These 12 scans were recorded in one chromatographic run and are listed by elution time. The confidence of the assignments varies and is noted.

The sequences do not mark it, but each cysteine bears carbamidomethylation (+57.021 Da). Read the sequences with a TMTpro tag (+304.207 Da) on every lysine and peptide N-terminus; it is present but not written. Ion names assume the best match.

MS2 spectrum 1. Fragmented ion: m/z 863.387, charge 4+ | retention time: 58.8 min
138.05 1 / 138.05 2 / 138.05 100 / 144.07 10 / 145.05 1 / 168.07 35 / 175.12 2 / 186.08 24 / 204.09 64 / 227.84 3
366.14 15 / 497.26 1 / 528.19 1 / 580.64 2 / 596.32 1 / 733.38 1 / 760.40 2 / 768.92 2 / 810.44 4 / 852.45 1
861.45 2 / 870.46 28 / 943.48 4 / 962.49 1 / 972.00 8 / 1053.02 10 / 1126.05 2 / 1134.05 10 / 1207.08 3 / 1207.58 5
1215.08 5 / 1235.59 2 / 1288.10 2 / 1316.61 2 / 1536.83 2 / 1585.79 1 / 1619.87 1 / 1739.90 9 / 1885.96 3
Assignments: oxonium HexNAc fragment (138.05); oxonium HexNAc fragment (144.07); oxonium HexNAc-2H2O (168.07); y_1 (175.12); oxonium HexNAc-H2O (186.08); oxonium HexNAc (204.09); oxonium HexHexNAc (366.14); y_4 (497.26); oxonium Hex2HexNAc (528.19); Y1^3+ (580.64); y_5 (596.32); y_6 (733.38); Y0^2+ (768.92); y_7 (861.45); Y1^2+ (870.46); y_8 (962.49); Y2^2+ (972.00); Y3^2+ (1053.02); Y4^2+ (1134.05); Y5^2+ (1215.08); Y0 (1536.83); Y1 (1739.90)
Rank 1: GNVTQHVQGHR, glycosylated (about 1914 Da of glycan, composition uncertain)
Posterior probability: 90%

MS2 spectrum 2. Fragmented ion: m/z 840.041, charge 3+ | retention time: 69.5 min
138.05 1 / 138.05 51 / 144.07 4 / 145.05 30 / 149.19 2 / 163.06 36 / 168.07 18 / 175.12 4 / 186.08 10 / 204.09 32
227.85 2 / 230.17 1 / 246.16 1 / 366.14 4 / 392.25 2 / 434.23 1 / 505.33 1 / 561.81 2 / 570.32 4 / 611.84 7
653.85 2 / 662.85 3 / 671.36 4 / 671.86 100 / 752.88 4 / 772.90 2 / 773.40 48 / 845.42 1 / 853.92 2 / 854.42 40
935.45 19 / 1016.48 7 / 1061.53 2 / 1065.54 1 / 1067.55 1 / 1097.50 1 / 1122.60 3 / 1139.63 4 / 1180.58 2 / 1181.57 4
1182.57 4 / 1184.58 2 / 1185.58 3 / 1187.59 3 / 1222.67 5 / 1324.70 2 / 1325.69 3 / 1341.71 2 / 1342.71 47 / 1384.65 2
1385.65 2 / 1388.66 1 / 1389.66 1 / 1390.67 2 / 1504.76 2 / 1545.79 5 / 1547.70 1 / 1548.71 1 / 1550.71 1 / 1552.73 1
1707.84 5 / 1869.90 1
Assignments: oxonium HexNAc fragment (138.05); oxonium HexNAc fragment (144.07); oxonium HexNAc-2H2O (168.07); y_1 (175.12); oxonium HexNAc-H2O (186.08); oxonium HexNAc (204.09); y_2 (246.16); oxonium HexHexNAc (366.14); b_1 (392.25); y_4 (434.23); b_2 (505.33); Y0^2+ (570.32); Y1^2+ (671.86); Y2^2+ (773.40); Y3^2+ (854.42); Y4^2+ (935.45); Y5^2+ (1016.48); Y0 (1139.63); Y1 (1342.71); Y2 (1545.79); Y3 (1707.84); Y4 (1869.90)
Rank 1: SLSN(HexNAc2Hex6)STAR
Posterior probability: 90%

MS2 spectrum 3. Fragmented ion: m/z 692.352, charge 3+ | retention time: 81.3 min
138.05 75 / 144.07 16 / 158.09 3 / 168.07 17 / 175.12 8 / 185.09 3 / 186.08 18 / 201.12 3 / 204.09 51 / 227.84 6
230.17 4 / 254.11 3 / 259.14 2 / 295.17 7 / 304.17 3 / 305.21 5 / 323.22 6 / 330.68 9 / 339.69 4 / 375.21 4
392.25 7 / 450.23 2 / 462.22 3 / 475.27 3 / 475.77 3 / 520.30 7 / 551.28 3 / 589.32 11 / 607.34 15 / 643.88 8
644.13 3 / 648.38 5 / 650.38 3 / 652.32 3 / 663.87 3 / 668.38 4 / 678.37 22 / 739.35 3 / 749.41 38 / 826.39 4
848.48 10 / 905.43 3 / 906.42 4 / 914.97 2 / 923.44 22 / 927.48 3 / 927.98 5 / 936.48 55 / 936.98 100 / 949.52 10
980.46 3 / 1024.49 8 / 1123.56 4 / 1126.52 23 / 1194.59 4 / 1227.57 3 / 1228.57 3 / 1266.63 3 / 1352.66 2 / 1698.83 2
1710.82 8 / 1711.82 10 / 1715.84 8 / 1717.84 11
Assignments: oxonium HexNAc fragment (138.05); oxonium HexNAc fragment (144.07); y_1-NH3 (158.09); oxonium HexNAc-2H2O (168.07); y_1 (175.12); int PS (185.09); oxonium HexNAc-H2O (186.08); int VT (201.12); oxonium HexNAc (204.09); y_2-NH3 (259.14); whole tag (305.21); b_1 (392.25); y_4 (450.23); y_9^2+ (462.22); b_2 (520.30); y_5 (551.28); b_3-H2O (589.32); b_3 (607.34); a_4 (650.38); y_6 (652.32); b_4 (678.37); y_7 (739.35); b_5 (749.41); y_8 (826.39); b_6 (848.48); y_9-H2O (905.43); y_9-NH3 (906.42); y_9 (923.44); Y0^2+ (936.48); Y0^2+ 13C (936.98); b_7 (949.52); y_10 (1024.49); y_11 (1123.56); y_12 (1194.59); y_14 (1352.66)
Rank 1: SQSAAVTPSSTTSSTR, carrying O-linked sugar of composition HexNAc1 (+203.079 Da) at an undetermined site
Posterior probability: 90%

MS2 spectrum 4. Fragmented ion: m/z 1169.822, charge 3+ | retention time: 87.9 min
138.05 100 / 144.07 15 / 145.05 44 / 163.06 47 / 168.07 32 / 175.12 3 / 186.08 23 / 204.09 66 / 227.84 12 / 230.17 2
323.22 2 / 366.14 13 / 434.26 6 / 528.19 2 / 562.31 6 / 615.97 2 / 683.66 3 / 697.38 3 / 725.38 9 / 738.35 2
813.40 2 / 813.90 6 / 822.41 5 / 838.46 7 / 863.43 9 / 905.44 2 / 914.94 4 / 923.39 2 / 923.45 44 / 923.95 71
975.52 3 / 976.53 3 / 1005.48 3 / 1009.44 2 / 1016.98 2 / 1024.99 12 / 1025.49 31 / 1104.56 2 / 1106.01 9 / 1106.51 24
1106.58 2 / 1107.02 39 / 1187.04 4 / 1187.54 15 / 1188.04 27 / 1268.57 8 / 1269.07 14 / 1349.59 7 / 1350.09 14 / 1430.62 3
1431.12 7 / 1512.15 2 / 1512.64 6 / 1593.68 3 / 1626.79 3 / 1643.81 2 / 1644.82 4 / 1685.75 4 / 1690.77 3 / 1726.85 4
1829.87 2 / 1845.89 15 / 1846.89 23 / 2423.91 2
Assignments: oxonium HexNAc fragment (138.05); oxonium HexNAc fragment (144.07); oxonium HexNAc-2H2O (168.07); y_1 (175.12); oxonium HexNAc-H2O (186.08); oxonium HexNAc (204.09); oxonium HexHexNAc (366.14); b_1 (434.26); oxonium Hex2HexNAc (528.19); b_2 (562.31); Y1^3+ (615.97); Y2^3+ (683.66); a_3 (697.38); b_3 (725.38); b_4 (838.46); Y1^2+ (923.45); Y1^2+ 13C (923.95); b_5 (975.52); Y2^2+ (1024.99); b_6 (1104.56); Y3^2+ (1106.01); Y4^2+ (1187.04); Y1 (1845.89); Y1 13C (1846.89)
Rank 1: EQYIHENYSR, glycosylated (about 1865 Da of glycan, composition uncertain)
Posterior probability: 90%

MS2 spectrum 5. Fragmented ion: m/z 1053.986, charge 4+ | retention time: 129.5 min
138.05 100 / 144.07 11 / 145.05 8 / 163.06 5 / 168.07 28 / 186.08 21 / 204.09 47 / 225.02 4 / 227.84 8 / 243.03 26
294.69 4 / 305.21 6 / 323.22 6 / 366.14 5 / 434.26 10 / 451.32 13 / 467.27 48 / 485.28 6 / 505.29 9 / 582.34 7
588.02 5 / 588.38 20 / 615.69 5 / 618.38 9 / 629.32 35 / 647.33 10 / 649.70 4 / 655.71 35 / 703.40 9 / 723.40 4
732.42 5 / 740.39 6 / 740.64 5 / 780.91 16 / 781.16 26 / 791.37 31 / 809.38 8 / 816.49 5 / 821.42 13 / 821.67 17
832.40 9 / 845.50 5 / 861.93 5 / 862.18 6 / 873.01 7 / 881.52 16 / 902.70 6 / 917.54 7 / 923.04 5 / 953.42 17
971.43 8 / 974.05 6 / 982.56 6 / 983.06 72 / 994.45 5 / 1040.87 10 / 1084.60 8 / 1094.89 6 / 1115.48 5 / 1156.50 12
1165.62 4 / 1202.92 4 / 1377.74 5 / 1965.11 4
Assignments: oxonium HexNAc fragment (138.05); oxonium HexNAc fragment (144.07); oxonium HexNAc-2H2O (168.07); oxonium HexNAc-H2O (186.08); oxonium HexNAc (204.09); y_2^2+ (294.69); whole tag (305.21); oxonium HexHexNAc (366.14); b_1 (434.26); y_1 (451.32); b_2 (505.29); Y0^3+ (588.02); y_2 (588.38); b_3 (618.38); Y1^3+ (655.71); y_3 (703.40); Y2^3+ (723.40); b_4 (732.42); y_4 (816.49); b_5 (845.50); Y0^2+ (881.52); y_5 (917.54); Y1^2+ (983.06); Y2^2+ (1084.60); Y3^2+ (1165.62); Y1 (1965.11)
Rank 1: EAINITLDHK, glycosylated (about 2450 Da of glycan, composition uncertain), taking the precursor as the M+1 isotope peak
Posterior probability: 90%

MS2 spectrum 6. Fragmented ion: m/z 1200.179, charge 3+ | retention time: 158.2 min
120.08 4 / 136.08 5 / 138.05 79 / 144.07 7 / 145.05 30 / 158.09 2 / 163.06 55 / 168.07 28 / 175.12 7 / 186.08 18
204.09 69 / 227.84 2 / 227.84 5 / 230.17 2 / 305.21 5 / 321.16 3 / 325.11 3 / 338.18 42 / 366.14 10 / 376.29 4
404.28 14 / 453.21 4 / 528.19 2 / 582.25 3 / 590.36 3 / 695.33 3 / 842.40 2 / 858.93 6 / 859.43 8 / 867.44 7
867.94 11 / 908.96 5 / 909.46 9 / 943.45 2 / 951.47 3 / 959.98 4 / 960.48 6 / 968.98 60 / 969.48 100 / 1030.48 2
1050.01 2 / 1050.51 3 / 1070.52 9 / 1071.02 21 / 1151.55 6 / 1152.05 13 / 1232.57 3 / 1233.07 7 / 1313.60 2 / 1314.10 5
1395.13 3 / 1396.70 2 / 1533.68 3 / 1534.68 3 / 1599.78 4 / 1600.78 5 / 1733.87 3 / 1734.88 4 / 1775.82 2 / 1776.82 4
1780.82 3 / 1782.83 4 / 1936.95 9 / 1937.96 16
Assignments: Imm-F (120.08); Imm-Y (136.08); oxonium HexNAc fragment (138.05); oxonium HexNAc fragment (144.07); y_1-NH3 (158.09); oxonium HexNAc-2H2O (168.07); y_1 (175.12); oxonium HexNAc-H2O (186.08); oxonium HexNAc (204.09); whole tag (305.21); y_2-NH3 (321.16); y_2 (338.18); oxonium HexHexNAc (366.14); a_1 (376.29); b_1 (404.28); y_3 (453.21); oxonium Hex2HexNAc (528.19); y_4 (582.25); b_2 (590.36); y_5 (695.33); y_6 (842.40); Y0^2+ (867.44); Y0^2+ 13C (867.94); y_7 (943.45); Y1^2+ (968.98); Y1^2+ 13C (969.48); y_8 (1030.48); Y2^2+ (1070.52); Y2^2+ 13C (1071.02); Y3^2+ (1151.55); Y3^2+ 13C (1152.05); Y4^2+ (1232.57); Y4^2+ 13C (1233.07); b_9 (1396.70); Y0 (1733.87); Y0 13C (1734.88); Y1 (1936.95); Y1 13C (1937.96)
Rank 1: VWN(HexNAc2Hex9)STFIEDYR
Posterior probability: 90%

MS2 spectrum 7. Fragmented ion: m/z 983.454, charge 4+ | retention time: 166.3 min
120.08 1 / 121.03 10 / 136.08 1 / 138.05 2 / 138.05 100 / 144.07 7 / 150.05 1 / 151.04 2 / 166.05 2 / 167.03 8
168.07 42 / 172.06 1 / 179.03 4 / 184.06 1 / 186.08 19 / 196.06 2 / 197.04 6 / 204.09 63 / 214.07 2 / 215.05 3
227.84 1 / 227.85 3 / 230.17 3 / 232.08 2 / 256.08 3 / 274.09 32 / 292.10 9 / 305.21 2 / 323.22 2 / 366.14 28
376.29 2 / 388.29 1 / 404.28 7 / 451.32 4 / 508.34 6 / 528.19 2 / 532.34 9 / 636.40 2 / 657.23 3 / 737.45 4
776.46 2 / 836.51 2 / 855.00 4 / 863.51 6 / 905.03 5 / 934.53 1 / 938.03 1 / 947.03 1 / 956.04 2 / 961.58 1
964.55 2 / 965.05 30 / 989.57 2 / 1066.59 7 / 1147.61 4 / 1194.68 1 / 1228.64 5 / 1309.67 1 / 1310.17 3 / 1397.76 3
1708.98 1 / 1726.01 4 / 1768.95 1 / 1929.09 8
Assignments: Imm-F (120.08); oxonium HexNAc fragment (138.05); oxonium HexNAc fragment (144.07); oxonium HexNAc-2H2O (168.07); oxonium HexNAc-H2O (186.08); oxonium HexNAc (204.09); oxonium NeuAc-H2O (274.09); oxonium NeuAc (292.10); whole tag (305.21); oxonium HexHexNAc (366.14); a_1 (376.29); b_1 (404.28); y_1 (451.32); y_2 (508.34); oxonium Hex2HexNAc (528.19); b_2 (532.34); y_3 (636.40); oxonium HexHexNAcNeuAc (657.23); y_4 (737.45); b_4 (776.46); y_5 (836.51); Y0^2+ (863.51); a_6 (961.58); Y1^2+ (965.05); b_6 (989.57); Y2^2+ (1066.59); Y3^2+ (1147.61); y_8 (1194.68); Y4^2+ (1228.64); Y5^2+ (1309.67); Y5^2+ 13C (1310.17); Y0 (1726.01); Y1 (1929.09)
Rank 1: VQPFN(HexNAc4Hex5NeuAc2)VTQGK
Posterior probability: 90%

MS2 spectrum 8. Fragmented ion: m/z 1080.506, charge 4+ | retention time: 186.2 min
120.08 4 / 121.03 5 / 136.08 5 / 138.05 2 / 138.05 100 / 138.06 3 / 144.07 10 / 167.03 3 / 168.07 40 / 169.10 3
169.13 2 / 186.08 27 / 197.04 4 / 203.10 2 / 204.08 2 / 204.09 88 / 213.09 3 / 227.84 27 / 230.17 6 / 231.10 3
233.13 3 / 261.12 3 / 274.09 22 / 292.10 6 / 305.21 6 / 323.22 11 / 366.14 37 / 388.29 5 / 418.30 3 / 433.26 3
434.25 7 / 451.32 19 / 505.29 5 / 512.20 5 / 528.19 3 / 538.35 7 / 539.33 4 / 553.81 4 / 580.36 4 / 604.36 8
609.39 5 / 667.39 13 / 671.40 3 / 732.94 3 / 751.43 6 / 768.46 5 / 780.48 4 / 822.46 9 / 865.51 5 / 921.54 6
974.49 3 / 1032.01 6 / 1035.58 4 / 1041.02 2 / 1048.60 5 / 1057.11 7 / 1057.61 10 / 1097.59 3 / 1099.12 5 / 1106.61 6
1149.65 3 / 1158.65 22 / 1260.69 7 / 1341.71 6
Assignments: Imm-F (120.08); oxonium HexNAc fragment (138.05); oxonium HexNAc fragment (144.07); oxonium HexNAc-2H2O (168.07); oxonium HexNAc-H2O (186.08); oxonium HexNAc (204.09); oxonium NeuAc-H2O (274.09); oxonium NeuAc (292.10); whole tag (305.21); oxonium HexHexNAc (366.14); b_1 (434.25); y_1 (451.32); b_2 (505.29); oxonium HexHexNAcFuc (512.20); oxonium Hex2HexNAc (528.19); y_2 (580.36); b_3 (604.36); y_3 (667.39); b_4 (751.43); y_4 (780.48); b_5 (822.46); b_6 (921.54); b_7 (1035.58); Y0^2+ (1057.11); Y0^2+ 13C (1057.61); b_8 (1106.61); Y1^2+ (1158.65)
Rank 1: EAVFAVNALNISEK plus an N-glycan near 2206 Da; its composition is open
Posterior probability: 90%

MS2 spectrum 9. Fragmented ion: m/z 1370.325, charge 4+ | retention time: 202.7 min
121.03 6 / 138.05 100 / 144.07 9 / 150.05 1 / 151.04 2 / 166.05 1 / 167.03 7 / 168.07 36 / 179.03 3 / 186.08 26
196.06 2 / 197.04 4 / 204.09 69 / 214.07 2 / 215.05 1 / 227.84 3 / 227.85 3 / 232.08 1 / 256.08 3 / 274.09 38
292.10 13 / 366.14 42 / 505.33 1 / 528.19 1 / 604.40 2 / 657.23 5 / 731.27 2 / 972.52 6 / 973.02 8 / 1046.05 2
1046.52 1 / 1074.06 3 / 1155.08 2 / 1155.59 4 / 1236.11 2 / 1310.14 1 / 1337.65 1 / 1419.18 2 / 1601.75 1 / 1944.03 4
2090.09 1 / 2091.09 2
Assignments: -
Rank 1: none found

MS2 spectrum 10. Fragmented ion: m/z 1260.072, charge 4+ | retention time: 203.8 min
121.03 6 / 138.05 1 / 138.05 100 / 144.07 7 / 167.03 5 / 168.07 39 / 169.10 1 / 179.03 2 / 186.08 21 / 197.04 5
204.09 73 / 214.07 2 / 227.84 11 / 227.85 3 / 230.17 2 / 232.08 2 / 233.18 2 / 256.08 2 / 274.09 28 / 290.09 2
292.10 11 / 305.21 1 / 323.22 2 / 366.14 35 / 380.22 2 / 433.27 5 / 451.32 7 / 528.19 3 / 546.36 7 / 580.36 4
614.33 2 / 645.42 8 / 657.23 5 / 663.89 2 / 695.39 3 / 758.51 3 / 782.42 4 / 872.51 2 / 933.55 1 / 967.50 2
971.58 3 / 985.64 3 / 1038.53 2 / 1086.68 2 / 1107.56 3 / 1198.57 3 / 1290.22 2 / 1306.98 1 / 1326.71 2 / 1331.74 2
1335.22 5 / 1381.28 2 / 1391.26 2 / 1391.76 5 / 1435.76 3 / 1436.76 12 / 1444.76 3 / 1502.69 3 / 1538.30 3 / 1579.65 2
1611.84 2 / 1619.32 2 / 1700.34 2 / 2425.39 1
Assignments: oxonium HexNAc fragment (138.05); oxonium HexNAc fragment (144.07); oxonium HexNAc-2H2O (168.07); oxonium HexNAc-H2O (186.08); oxonium HexNAc (204.09); oxonium NeuAc-H2O (274.09); oxonium NeuAc (292.10); whole tag (305.21); oxonium HexHexNAc (366.14); b_1 (433.27); y_1 (451.32); oxonium Hex2HexNAc (528.19); b_2 (546.36); y_2 (580.36); b_3 (645.42); oxonium HexHexNAcNeuAc (657.23); y_3 (695.39); b_4 (758.51); y_4 (782.42); y_7 (967.50); b_6 (985.64); y_8 (1038.53); b_7 (1086.68); y_9 (1198.57); Y0^2+ (1335.22); Y1^2+ (1436.76); Y2^2+ (1538.30); Y3^2+ (1619.32); Y4^2+ (1700.34)
Rank 1: QLVLNLTGNTLCAGGASDEK carrying about 2368 Da of N-glycan of unsettled composition
Posterior probability: 90%

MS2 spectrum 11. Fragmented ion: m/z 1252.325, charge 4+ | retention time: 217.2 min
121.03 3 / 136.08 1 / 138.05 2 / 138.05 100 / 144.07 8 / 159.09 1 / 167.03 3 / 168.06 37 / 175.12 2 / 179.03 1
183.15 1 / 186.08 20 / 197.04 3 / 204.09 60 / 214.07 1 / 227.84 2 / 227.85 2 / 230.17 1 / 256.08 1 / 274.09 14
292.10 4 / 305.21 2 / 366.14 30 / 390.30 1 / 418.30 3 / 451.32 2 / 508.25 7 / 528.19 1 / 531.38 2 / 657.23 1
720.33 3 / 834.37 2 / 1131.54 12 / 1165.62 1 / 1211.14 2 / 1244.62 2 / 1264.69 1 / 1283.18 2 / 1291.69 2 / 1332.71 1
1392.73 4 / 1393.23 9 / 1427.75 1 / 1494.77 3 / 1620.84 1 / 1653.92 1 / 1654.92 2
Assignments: -
Rank 1: no confident match

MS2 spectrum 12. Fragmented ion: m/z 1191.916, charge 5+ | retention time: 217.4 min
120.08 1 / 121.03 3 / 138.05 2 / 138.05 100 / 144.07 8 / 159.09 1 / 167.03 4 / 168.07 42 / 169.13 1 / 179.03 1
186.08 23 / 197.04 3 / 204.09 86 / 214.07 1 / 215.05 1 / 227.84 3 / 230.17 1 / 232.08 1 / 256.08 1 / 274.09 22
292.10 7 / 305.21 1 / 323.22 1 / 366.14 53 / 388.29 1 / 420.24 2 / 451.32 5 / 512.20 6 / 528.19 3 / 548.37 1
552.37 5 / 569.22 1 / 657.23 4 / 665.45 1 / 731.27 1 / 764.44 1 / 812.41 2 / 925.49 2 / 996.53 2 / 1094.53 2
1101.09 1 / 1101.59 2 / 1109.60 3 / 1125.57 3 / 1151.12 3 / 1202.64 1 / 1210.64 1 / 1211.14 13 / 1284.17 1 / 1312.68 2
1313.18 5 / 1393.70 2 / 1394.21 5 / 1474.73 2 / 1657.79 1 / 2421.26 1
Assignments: Imm-F (120.08); oxonium HexNAc fragment (138.05); oxonium HexNAc fragment (144.07); Imm-W (159.09); oxonium HexNAc-2H2O (168.07); oxonium HexNAc-H2O (186.08); oxonium HexNAc (204.09); oxonium NeuAc-H2O (274.09); oxonium NeuAc (292.10); whole tag (305.21); oxonium HexHexNAc (366.14); b_1 (420.24); y_1 (451.32); oxonium HexHexNAcFuc (512.20); oxonium Hex2HexNAc (528.19); y_2 (552.37); oxonium HexHexNAcNeuAc (657.23); y_3 (665.45); b_5 (812.41); b_6 (925.49); b_7 (996.53); Y0^2+ (1109.60); b_8 (1125.57); Y1^2+ (1211.14); Y1+Fuc^2+ (1284.17); Y2^2+ (1312.68); Y2^2+ 13C (1313.18); Y3^2+ (1393.70); Y3^2+ 13C (1394.21); Y4^2+ (1474.73); Y1 (2421.26)
Rank 1: DASSFLAEWQNITK carrying about 3737 Da of N-glycan of unsettled composition
Posterior probability: 90%

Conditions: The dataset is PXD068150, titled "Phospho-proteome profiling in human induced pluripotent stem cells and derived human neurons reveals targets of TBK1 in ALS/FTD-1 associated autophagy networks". organism=Homo sapiens. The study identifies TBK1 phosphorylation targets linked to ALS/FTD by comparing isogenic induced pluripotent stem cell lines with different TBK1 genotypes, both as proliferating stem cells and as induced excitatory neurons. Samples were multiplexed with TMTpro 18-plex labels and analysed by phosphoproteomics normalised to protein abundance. Sample conditions: method: TMTpro 18-plex, Orbitrap HCD MS2. Enzyme used for proteolysis: trypsin. Fragmentation: HCD.